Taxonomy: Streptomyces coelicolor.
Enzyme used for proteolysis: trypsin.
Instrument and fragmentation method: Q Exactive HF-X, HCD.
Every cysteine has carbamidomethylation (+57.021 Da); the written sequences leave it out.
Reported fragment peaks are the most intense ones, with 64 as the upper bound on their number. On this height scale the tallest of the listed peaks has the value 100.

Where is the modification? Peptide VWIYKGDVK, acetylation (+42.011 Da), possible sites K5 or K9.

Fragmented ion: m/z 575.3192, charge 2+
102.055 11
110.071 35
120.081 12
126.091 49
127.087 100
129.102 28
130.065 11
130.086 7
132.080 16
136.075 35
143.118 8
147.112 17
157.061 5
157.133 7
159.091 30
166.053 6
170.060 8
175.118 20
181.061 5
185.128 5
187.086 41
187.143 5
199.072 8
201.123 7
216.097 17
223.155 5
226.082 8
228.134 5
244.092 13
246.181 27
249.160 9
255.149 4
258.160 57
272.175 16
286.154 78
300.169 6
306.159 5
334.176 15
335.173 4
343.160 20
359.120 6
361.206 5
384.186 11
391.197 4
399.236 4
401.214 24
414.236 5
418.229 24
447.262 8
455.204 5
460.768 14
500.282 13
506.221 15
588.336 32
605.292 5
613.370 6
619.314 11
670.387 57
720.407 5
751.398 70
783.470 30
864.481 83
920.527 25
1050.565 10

The ion evidence from y1 at 147.112, y2 at 246.181 and y4 at 418.229 matches a modified K5 and not a modification on K9. The answer is K5, corresponding to VWIYK[Acetyl]GDVK.

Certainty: 99%
Marked peaks:
864.48,y7
286.15,b2
751.40,y6
258.16,a2
126.09,imm K(ac)-NH3
136.08,imm Y
588.34,y5
159.09,imm W
129.10,y1-H2O
246.18,y2
418.23,y4
343.16,int K[Acetyl]GD
147.11,y1
506.22,int YK[Acetyl]GD
1050.57,y8
447.26,int IYK[Acetyl]
143.12,imm K(ac)
130.09,y1-NH3
361.21,y3
391.20,int YK[Acetyl]G
399.24,b3